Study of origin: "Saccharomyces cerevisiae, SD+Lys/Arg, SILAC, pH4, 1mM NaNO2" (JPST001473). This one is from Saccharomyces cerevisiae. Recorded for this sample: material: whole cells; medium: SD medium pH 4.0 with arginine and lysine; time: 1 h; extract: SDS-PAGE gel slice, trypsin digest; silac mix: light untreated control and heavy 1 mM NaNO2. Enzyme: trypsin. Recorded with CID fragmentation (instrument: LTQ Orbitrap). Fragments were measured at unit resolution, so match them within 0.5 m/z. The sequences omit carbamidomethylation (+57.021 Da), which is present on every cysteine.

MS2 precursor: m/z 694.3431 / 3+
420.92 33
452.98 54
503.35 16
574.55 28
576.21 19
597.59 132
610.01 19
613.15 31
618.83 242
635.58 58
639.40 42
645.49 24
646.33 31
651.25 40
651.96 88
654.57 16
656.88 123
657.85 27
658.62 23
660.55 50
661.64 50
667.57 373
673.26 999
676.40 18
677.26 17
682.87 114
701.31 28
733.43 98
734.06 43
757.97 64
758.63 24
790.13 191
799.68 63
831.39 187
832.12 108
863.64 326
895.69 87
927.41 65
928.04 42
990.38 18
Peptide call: INKM(ox)LSCAGADRLQQGM(ox)R (fairly confident, 90%)
Chemical formula: C82H145N29O28S3
Explained intensity: 38%
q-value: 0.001
Species: Saccharomyces cerevisiae
Order not shown by the fragments: S6-A8, G9-D11, L13-R18
Peak identities:
420.92 33 n/a
452.98 54 y_7++
503.35 16 b_4+
574.55 28 y_10++
576.21 19 n/a
597.59 132 n/a
610.01 19 n/a
613.15 31 n/a
618.83 242 y_16+++
635.58 58 n/a
639.40 42 n/a
645.49 24 n/a
646.33 31 n/a
651.25 40 n/a
651.96 88 n/a
654.57 16 n/a
656.88 123 y_17+++
657.85 27 n/a
658.62 23 n/a
660.55 50 n/a
661.64 50 n/a
667.57 373 b_12++
673.26 999 n/a
676.40 18 n/a
677.26 17 n/a
682.87 114 n/a
701.31 28 n/a
733.43 98 y_13++
734.06 43 n/a
757.97 64 n/a
758.63 24 n/a
790.13 191 y_14++
799.68 63 n/a
831.39 187 n/a
832.12 108 n/a
863.64 326 y_15++
895.69 87 n/a
927.41 65 y_16++
928.04 42 n/a
990.38 18 n/a